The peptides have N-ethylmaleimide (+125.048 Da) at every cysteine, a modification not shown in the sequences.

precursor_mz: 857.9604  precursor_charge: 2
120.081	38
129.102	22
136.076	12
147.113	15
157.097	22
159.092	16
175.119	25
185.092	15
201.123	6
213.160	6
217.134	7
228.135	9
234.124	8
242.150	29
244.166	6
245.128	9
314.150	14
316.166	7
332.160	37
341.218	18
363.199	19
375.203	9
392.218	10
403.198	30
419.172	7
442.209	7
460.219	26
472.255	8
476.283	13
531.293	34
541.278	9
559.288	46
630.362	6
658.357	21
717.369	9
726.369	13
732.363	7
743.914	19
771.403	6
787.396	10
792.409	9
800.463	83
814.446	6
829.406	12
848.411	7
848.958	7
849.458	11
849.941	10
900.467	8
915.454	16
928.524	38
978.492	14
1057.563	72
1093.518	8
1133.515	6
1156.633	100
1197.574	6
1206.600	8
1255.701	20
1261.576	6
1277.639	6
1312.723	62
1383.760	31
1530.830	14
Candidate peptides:
- SPFAGVVEQPQVLSTR (prob. 0.99)
Mods: none; Formula: C76H123N21O24; Error: +0.7 ppm; Intensity explained: 77%; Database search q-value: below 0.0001; Protein match: Smrter, isoform G (Smr, M9PGZ8); Location: 2571-2586; Species: Drosophila melanogaster; Observed mass: 1713.906 Da
Assigned peaks:
imm(F): 120.081
a2: 157.097
y1: 175.119
b2: 185.092
internal LS: 201.123
internal VL: 213.160
internal PF-CO: 217.134
internal QV: 228.135
internal PF: 245.128
b3-H2O: 314.150
internal PFA: 316.166
b3: 332.160
internal QVL: 341.218
y3: 363.199
a4: 375.203
b4: 403.198
b5-H2O: 442.209
b5: 460.219
internal PFAGV: 472.255
y4: 476.283
a6: 531.293
b6-H2O: 541.278
b6: 559.288
a7: 630.362
b7: 658.357
b8: 787.396
y7: 800.463
y15²⁺: 814.446
precursor-H2O²⁺: 848.958
precursor-H2O²⁺ 13C: 849.458
b9: 915.454
y8: 928.524
y9: 1057.563
y10: 1156.633
y11: 1255.701
y12: 1312.723
y13: 1383.760
y14: 1530.830

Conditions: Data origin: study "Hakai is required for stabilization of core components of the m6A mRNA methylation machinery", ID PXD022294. Organism: Drosophila melanogaster. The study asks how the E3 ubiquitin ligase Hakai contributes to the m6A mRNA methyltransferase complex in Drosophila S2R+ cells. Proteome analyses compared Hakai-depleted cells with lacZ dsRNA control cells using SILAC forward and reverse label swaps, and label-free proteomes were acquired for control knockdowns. Protease: trypsin. Note that the data were acquired on Q Exactive Plus with HCD fragmentation.